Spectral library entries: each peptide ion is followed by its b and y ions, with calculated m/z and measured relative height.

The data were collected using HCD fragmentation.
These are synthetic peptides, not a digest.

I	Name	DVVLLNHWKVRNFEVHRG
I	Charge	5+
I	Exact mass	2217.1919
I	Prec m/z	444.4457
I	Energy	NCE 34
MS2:
185.1033/6% <y3++>,215.1026/36% <b2>,232.1404/4% <y2>,234.6375/9% <y4++>,314.1711/4% <b3>,369.1993/19% <y3>,468.2677/21% <y4>,476.5934/4% <y11+++>,
507.7650/13% <y8++>,522.2797/70% <y12+++>,557.2993/27% <y9++>,560.2939/61% <y13+++>,597.3104/9% <y5>,597.9886/74% <y14+++>,621.3467/64% <y10++>,635.6833/61% <y15+++>,
714.3864/100% <y11++>,744.3787/4% <y6>,782.9158/41% <y12++>,839.9373/30% <y13++>,858.4217/7% <y7>,896.4793/7% <y14++>

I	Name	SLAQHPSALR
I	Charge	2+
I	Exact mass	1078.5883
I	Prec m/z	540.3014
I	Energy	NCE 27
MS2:
175.1190/8% <y1>,201.1234/23% <b2>,272.1605/10% <b3>,288.2030/1% <y2>,340.6956/19% <y6++>,359.2401/1% <y3>,400.2191/6% <b4>,404.7249/8% <y7++>,
440.2434/46% <y8++>,446.2722/3% <y4>,496.7854/8% <y9++>,537.2780/33% <b5>,543.3250/100% <y5>,634.3307/1% <b6>,680.3839/43% <y6>,721.3628/2% <b7>,
792.3999/2% <b8>,808.4424/12% <y7>,879.4796/17% <y8>,905.4839/4% <b9>

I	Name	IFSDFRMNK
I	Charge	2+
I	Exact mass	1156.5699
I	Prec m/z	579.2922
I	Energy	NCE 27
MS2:
147.1128/16% <y1>,261.1557/33% <y2>,261.1598/33% <b2>,348.1865/7% <y5++>,348.1918/7% <b3>,449.2160/19% <y7++>,449.2180/19% <b7++>,463.2187/5% <b4>,
522.7502/52% <y8++>,548.2973/3% <y4>,695.3657/25% <y5>,766.3882/2% <b6>,810.3927/13% <y6>,897.4247/100% <y7>,897.4287/100% <b7>,1011.4717/7% <b8>,
1044.4932/27% <y8>

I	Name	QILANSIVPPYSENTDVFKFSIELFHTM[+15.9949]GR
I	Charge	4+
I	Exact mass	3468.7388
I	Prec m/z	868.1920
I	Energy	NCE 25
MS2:
175.1190/3% <y1>,242.1499/16% <b2>,309.1448/2% <y5++>,355.2340/8% <b3>,480.2235/5% <y4>,540.3140/3% <b5>,617.2824/5% <y5>,627.3461/6% <b6>,
740.4301/7% <b7>,758.7002/2% <y19+++>,764.3508/4% <y6>,839.4985/6% <b8>,845.4055/5% <y21+++>,864.4505/16% <y14++>,877.4349/3% <y7>,877.7565/100% <y22+++>,
910.7792/8% <y23+++>,921.9640/2% <y15++>,972.4879/4% <y16++>,977.4846/3% <y25+++>,997.5148/4% <b26+++>,1006.4775/4% <y8>,1029.5093/3% <y17++>,1094.0306/4% <y18++>,
1114.5674/2% <y29+++>,1119.5615/4% <y9>,1132.5835/4% <b20++>,1137.5466/8% <y19++>,1206.5936/4% <y10>,1219.0782/3% <y20++>,1267.6046/11% <y21++>,1316.1310/24% <y22++>,
1365.6653/3% <y23++>